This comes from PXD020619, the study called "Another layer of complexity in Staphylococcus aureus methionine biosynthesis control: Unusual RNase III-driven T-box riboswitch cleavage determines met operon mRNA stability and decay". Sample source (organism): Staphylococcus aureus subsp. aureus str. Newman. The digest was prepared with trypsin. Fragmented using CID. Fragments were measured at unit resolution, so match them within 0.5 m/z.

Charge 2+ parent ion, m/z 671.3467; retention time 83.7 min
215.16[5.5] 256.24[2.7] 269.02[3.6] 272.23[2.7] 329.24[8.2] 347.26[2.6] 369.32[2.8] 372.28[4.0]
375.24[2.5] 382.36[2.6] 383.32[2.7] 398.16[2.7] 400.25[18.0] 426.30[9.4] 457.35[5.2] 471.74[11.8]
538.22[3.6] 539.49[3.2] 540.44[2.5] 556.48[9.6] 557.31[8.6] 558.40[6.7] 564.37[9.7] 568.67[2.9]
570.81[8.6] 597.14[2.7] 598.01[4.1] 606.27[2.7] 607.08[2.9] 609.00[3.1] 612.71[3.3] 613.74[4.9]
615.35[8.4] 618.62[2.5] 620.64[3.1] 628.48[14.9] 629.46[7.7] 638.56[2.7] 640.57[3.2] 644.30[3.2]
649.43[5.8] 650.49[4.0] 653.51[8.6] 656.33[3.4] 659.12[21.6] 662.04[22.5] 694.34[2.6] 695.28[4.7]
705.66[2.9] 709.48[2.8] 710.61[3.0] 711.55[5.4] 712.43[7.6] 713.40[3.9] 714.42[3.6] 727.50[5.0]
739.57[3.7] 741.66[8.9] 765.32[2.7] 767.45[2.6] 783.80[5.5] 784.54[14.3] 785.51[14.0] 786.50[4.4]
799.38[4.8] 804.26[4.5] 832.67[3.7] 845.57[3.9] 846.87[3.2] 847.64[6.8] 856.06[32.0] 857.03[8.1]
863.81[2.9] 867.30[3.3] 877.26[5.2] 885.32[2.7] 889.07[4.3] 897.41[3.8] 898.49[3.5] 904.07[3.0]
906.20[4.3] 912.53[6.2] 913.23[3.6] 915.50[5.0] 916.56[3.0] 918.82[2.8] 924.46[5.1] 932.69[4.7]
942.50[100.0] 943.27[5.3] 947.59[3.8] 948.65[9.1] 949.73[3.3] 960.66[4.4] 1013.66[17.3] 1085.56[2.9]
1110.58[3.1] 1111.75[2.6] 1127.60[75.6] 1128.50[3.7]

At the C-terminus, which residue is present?
K (lysine).

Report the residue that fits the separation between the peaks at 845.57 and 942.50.
Spacing 96.93 -> proline (P), residue mass 97.05.

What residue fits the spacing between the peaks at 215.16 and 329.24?
It works out to 114.08, which fits asparagine (N) (residue mass 114.04).

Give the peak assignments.
457.35 [y3 +FYK] | 615.35 [y5 +GT] | 845.57 [y7 +MV] | 942.50 [y8 +P] | 471.74 [y8^2] | 1013.66 [y9 +A] | 1127.60 [y10 +N] | 564.37 [y10^2] | 215.16 [b2 +TI] | 329.24 [b3 +N] | 400.25 [b4 +A] | 628.48 [b6 +PM] | 727.50 [b7 +V] | 784.54 [b8 +G] | 924.46 [y8-H2O] | 1110.58 [y10-NH3] | 383.32 [b4-NH3] | 709.48 [b7-H2O] | 767.45 [b8-NH3] | 372.28 [a4] | 629.46 [b6 isotope] | 1111.75 [y10-NH3 isotope] | 1128.50 [y10 isotope]

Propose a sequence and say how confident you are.
TINAPMVGTFYK
Certainty: confident